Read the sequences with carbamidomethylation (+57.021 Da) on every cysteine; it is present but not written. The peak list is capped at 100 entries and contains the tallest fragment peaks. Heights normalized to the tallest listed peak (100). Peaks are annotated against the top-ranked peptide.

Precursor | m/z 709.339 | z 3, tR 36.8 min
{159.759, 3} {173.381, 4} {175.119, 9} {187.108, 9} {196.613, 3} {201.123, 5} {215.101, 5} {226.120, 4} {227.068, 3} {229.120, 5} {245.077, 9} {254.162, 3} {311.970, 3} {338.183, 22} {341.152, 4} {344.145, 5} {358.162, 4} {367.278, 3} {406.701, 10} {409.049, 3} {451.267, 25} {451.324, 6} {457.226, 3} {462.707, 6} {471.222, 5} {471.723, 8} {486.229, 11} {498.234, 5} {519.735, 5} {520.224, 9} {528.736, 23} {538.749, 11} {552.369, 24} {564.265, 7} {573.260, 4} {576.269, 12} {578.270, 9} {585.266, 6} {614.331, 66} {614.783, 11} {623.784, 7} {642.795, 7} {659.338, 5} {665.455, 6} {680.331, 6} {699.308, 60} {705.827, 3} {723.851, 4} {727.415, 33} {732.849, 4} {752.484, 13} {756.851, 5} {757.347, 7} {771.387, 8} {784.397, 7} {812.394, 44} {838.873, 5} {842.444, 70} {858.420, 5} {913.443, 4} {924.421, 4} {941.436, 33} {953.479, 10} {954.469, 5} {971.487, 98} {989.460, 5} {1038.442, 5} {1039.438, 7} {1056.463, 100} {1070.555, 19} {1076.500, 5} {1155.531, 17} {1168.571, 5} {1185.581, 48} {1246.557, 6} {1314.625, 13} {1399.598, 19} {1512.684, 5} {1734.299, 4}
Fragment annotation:
175.12 y1
338.18 y2
451.27 y3
614.33 y4
727.42 y5
842.44 y6
971.49 y7
1070.56 y8
1185.58 y9
1314.63 y10
771.39 y12++
254.16 b2
498.23 b4
585.27 b5
699.31 b6
812.39 b7
406.70 b7++
941.44 b8
471.22 b8++
1056.46 b9
528.74 b9++
1155.53 b10
578.27 b10++
642.80 b11++
1399.60 b12
1512.68 b13
756.85 b13++
953.48 y7-H2O
954.47 y7-NH3
341.15 b6-H2O++
462.71 b8-NH3++
1038.44 b9-H2O
1039.44 b9-NH3
519.74 b9-H2O++
520.22 b9-NH3++
784.40 a7
913.44 a8
187.11 int DV-CO
201.12 int VE-CO
215.10 int DV
227.07 int DE-H2O
229.12 int VE
245.08 int DE
344.15 int EDV
358.16 int LED
757.35 b13++ isotope
Proposed sequence: RPDESNLEDVEDLYLYR
Confidence in the match: high, 99%
Formula: C92H140N24O34
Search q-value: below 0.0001
From protein: RNA polymerase sigma factor (sigR, A0A0D8FUK9)
Location: 78-94
Order taken from the database: R1-P2, D3-E4

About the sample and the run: The sample derives from Ferrimicrobium acidiphilum DSM 19497. The study asks which respiratory proteins let the acidophilic actinobacterium Ferrimicrobium acidiphilum oxidise extracellular ferrous iron, combining in situ absorbance kinetics on intact cells with genomic and proteomic analysis. For the proteome, a single cell pellet was digested and fractionated offline into 12 fractions, each analysed by LC-MS/MS. Conditions of this sample: strain: DSM 19497; material: cells. The digesting enzyme was trypsin. These are HCD spectra acquired on Orbitrap Fusion.